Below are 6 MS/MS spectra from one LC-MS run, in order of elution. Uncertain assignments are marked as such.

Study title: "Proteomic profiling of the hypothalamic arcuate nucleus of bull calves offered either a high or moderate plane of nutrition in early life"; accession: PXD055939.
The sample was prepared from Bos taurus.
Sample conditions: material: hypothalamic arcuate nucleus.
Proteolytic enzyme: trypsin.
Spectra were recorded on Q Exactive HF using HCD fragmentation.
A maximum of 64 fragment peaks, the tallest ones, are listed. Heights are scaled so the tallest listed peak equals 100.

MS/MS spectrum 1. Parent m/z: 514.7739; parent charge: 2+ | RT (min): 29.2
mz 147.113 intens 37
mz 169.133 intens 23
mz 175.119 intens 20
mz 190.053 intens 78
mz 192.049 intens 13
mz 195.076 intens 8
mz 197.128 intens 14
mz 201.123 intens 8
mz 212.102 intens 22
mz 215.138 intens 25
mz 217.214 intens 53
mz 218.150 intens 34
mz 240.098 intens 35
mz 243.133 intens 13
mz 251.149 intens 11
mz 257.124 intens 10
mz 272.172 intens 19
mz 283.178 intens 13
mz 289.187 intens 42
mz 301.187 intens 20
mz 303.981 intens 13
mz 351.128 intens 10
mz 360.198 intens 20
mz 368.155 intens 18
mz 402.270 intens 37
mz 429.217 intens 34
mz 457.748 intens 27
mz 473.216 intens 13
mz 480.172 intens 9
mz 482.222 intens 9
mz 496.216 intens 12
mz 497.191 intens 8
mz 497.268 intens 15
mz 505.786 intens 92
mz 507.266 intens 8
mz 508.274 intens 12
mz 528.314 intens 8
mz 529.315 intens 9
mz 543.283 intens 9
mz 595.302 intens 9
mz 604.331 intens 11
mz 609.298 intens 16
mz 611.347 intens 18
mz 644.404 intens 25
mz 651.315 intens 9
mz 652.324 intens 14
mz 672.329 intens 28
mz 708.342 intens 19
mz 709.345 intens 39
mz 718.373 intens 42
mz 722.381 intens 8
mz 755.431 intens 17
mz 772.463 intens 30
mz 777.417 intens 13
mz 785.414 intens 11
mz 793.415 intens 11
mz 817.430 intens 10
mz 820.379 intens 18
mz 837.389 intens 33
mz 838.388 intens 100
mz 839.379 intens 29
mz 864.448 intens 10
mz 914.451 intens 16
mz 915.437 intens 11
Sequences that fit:
1) GGPVNAELSGK	90%
Elemental formula: C43H73N13O16
Theoretical neutral mass: 1027.5298 Da
Precursor error: +3.3 ppm
Cleavages seen: 5 of 10
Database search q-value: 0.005
From protein: SUN domain containing ossification factor (SUCO, A0A3Q1MP74)
Peak identities: {"147.113": "y1", "212.102": "b3", "457.748": "y9^2+", "604.331": "y6", "718.373": "y7", "817.430": "y8"}

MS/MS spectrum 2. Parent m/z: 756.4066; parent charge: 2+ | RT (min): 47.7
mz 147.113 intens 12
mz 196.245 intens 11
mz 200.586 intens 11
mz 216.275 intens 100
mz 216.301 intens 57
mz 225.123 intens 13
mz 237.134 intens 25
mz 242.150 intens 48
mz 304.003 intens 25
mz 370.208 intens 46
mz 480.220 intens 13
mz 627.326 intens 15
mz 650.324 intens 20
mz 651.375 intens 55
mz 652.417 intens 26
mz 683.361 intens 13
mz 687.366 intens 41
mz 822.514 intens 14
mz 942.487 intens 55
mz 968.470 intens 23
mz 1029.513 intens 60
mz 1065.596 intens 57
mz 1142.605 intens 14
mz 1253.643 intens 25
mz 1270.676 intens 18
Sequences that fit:
1) LQQISPSAPGGESKI	90%
Elemental formula: C65H110N18O23
Theoretical neutral mass: 1510.7991 Da
Precursor error: -0.3 ppm
Cleavages seen: 5 of 14
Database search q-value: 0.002
From protein: Nucleobindin 2 (NUCB2, F6Q8A8)
Peak identities: {"225.123": "b2-17", "242.150": "b2", "370.208": "b3", "627.326": "y13-17^2+", "687.366": "y7", "942.487": "y10", "1029.513": "y11", "1142.605": "y12", "1253.643": "y13-17", "1270.676": "y13"}

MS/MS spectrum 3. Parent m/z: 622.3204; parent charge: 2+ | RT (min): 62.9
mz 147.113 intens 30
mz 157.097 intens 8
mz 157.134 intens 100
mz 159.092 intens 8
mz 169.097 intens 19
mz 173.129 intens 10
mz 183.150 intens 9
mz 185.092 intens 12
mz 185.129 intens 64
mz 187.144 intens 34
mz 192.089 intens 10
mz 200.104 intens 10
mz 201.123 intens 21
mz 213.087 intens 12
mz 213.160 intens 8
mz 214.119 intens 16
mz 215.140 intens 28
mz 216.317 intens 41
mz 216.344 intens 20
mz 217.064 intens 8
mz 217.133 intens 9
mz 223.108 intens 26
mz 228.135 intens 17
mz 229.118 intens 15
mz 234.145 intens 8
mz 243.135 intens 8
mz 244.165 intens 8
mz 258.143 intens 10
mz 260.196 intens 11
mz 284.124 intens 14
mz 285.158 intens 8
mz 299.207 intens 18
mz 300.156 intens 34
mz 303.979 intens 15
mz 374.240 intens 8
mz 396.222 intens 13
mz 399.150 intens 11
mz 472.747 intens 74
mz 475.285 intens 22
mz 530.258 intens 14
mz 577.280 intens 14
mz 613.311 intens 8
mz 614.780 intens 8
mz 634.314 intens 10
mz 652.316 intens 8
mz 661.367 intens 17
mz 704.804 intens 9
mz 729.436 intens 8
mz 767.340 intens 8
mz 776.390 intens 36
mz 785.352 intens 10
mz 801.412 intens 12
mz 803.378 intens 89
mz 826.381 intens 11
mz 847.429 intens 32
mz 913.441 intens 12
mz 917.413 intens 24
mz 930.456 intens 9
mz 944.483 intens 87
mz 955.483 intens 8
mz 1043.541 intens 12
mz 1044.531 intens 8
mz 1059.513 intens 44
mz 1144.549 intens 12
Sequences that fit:
1) ALDPADWTVQK	99%
Elemental formula: C56H86N14O18
Theoretical neutral mass: 1242.6245 Da
Precursor error: +1.4 ppm
Cleavages seen: 8 of 10
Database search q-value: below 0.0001
Peak identities: {"147.113": "y1", "157.134": "a2", "159.092": "imm(W)", "169.097": "int. PA", "173.129": "int. TV-28", "185.092": "int. DP-28", "185.129": "b2", "201.123": "int. TV", "213.087": "int. DP", "228.135": "int. VQ", "229.118": "int. LD", "258.143": "y2-17", "284.124": "int. DPA", "300.156": "b3", "374.240": "y3", "399.150": "int. DPAD", "472.747": "y8^2+", "475.285": "y4", "530.258": "y9^2+", "613.311": "parent-18^2+", "661.367": "y5", "776.390": "y6", "847.429": "y7", "944.483": "y8", "1059.513": "y9"}

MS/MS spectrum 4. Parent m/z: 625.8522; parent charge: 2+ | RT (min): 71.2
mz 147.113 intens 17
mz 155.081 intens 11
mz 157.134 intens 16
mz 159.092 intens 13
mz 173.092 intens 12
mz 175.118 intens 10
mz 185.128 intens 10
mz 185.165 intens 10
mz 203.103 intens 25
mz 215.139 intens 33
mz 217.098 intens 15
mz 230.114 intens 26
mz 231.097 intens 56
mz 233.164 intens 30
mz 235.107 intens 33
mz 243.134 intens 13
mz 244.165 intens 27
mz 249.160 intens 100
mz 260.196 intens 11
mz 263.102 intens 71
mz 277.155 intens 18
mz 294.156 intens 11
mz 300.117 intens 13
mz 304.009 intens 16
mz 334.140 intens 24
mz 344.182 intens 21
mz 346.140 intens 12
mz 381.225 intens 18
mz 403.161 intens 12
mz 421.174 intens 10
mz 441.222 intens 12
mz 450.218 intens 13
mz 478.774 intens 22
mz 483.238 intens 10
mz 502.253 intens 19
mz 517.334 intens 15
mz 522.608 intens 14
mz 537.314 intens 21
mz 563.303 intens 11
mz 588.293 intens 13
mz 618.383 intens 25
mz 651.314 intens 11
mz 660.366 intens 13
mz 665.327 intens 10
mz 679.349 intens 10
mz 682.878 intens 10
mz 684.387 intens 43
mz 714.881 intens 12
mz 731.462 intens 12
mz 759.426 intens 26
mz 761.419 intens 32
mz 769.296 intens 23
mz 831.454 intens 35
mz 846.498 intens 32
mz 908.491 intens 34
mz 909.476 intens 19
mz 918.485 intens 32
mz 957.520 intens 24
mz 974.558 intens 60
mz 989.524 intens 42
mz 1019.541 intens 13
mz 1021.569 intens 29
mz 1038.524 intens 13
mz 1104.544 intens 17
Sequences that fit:
1) YIQDITASVLK	99%
Elemental formula: C57H95N13O18
Theoretical neutral mass: 1249.6918 Da
Precursor error: -1.6 ppm
Cleavages seen: 7 of 10
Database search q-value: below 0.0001
Peak identities: {"147.113": "y1", "249.160": "a2", "260.196": "y2", "277.155": "b2", "478.774": "y9-18^2+", "517.334": "y5", "618.383": "y6", "731.462": "y7", "846.498": "y8", "957.520": "y9-17", "974.558": "y9"}
Another precursor seems to contribute: TELFTEVASVR, 2+, precursor 626.33. Ions: y1 175.118, b2 231.097, b3 344.182, y6 660.366, y7 761.419, y9 1021.569

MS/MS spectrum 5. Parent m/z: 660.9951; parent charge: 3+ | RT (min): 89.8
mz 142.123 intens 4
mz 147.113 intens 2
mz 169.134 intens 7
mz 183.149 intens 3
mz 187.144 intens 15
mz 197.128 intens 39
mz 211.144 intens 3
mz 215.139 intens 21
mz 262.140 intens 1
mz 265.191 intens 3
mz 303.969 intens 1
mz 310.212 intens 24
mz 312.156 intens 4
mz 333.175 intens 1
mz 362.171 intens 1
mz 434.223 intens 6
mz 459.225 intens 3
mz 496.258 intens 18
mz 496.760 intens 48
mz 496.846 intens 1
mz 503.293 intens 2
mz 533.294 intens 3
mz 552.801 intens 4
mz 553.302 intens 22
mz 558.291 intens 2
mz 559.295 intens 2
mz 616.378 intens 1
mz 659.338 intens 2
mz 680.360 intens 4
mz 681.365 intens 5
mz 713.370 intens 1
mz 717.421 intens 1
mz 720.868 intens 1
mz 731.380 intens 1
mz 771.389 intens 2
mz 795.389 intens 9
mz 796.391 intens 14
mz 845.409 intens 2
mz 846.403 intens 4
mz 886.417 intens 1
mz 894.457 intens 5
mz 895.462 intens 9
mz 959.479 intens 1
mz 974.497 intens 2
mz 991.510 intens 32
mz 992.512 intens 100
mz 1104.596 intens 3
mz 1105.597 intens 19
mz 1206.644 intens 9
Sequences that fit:
1) ELYQEAQEC(+57.02)LTLLSQR	60%
Peak identities: {"215.139": "a2", "503.293": "y4", "616.378": "y5", "717.421": "y6"}
Another precursor seems to contribute: ITLPVDFVTADK, 2+, precursor 659.87. Ions: y1 147.113, y2 262.140, y3 333.175, y4 434.223, y5 533.294, y6 680.360, y7 795.389, y8 894.457, y9 991.510, y10 1104.596

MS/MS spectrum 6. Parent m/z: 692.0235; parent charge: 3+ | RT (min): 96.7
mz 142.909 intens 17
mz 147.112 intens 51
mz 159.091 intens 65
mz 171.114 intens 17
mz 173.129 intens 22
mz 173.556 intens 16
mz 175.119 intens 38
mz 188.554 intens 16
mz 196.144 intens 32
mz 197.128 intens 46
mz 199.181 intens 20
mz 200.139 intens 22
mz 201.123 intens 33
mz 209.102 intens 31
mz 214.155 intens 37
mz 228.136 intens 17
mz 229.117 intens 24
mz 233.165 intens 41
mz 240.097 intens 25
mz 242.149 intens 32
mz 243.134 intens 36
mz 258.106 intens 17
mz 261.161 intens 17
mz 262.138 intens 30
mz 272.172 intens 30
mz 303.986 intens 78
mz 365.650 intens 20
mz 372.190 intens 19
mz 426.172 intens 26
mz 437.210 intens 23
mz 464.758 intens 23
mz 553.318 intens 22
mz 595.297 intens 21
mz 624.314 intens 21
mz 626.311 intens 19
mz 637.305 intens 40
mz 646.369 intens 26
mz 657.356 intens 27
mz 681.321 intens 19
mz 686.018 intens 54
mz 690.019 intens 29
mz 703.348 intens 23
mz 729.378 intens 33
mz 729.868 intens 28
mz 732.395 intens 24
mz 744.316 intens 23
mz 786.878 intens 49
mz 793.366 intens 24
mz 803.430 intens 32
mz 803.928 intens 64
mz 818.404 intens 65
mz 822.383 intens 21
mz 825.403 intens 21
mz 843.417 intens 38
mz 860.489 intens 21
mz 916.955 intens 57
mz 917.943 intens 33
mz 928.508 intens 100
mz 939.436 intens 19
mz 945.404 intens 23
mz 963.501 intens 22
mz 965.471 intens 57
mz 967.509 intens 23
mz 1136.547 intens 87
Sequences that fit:
1) QLFLDAIHPTEAIFSEDK	90%
Elemental formula: C95H144N22O30
Theoretical neutral mass: 2073.0419 Da
Precursor error: +3.3 ppm
Cleavages seen: 7 of 17
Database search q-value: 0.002
From protein: HMG box transcription factor BBX (BBX, F1MYS0)
Peak identities: {"147.112": "y1", "214.155": "a2", "242.149": "b2", "262.138": "y2", "372.190": "b3-17", "437.210": "int. DAIH", "637.305": "y11^2+", "686.018": "parent-18^3+", "786.878": "y14^2+", "843.417": "y15^2+", "916.955": "y16^2+", "1136.547": "y10"}